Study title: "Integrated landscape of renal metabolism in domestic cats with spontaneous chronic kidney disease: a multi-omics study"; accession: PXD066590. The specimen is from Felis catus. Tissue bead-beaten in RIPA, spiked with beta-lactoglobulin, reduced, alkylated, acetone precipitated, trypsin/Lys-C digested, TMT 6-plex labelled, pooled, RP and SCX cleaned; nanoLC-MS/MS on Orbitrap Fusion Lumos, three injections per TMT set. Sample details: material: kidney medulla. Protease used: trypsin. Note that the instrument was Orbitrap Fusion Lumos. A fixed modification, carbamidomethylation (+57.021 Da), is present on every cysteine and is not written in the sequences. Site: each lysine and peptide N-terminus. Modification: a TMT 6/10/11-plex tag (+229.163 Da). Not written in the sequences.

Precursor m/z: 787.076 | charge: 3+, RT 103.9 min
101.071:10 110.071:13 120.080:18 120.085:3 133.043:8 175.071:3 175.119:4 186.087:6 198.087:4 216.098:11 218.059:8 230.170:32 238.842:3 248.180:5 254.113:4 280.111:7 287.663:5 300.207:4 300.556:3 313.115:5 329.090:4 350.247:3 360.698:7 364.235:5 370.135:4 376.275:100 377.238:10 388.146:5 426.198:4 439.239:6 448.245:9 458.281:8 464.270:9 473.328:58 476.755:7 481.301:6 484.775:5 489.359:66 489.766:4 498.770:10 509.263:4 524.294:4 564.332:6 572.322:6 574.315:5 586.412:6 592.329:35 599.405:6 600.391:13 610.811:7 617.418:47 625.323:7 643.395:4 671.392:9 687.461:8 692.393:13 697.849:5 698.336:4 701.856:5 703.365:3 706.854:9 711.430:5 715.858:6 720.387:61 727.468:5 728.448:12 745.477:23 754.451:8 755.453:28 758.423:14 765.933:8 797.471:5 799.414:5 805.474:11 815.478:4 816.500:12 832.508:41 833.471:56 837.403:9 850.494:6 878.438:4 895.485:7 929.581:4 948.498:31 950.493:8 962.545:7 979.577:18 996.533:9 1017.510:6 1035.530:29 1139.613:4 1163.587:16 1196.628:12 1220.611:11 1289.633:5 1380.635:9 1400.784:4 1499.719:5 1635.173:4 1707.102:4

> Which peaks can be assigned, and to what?
m/z 376.275: y1
m/z 489.359: y2
m/z 617.418: y3
m/z 745.477: y4
m/z 832.508: y5
m/z 979.577: y6
m/z 1139.613: y7
m/z 1196.628: y8
m/z 377.238: b1
m/z 464.270: b2
m/z 592.329: b3
m/z 720.387: b4
m/z 833.471: b5
m/z 948.498: b6
m/z 1035.530: b7
m/z 1163.587: b8
m/z 1220.611: b9
m/z 1380.635: b10
m/z 599.405: y3-H2O
m/z 600.391: y3-NH3
m/z 727.468: y4-H2O
m/z 728.448: y4-NH3
m/z 815.478: y5-NH3
m/z 962.545: y6-NH3
m/z 697.849: y10-NH3(2+)
m/z 574.315: b3-H2O
m/z 703.365: b4-NH3
m/z 1017.510: b7-H2O
m/z 564.332: a3
m/z 692.393: a4
m/z 805.474: a5
m/z 186.087: int. QG
m/z 198.087: int. SQ-H2O
m/z 216.098: int. SQ
m/z 218.059: int. GC
m/z 388.146: int. N[Deamidated]SQG
m/z 101.071: Imm-Q
m/z 120.080: Imm-F
m/z 133.043: Imm-C(cam)
m/z 230.170: cleaved tag

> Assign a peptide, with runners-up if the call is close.
FSQQLN[Deamidated]SQGCFSQQIK
Reliability: high

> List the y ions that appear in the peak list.
y1, y2, y3, y4, y5, y6, y7 and y8.

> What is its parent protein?
Alpha-2-macroglobulin (A2M, A0ABI7YCN6), residues 279 to 294.

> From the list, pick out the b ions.
b1, b2, b3, b4, b5, b6, b7, b8, b9 and b10.

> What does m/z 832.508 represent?
m/z 832.508 corresponds to y5, i.e. the last 5 residues (SQQIK), charge 1+.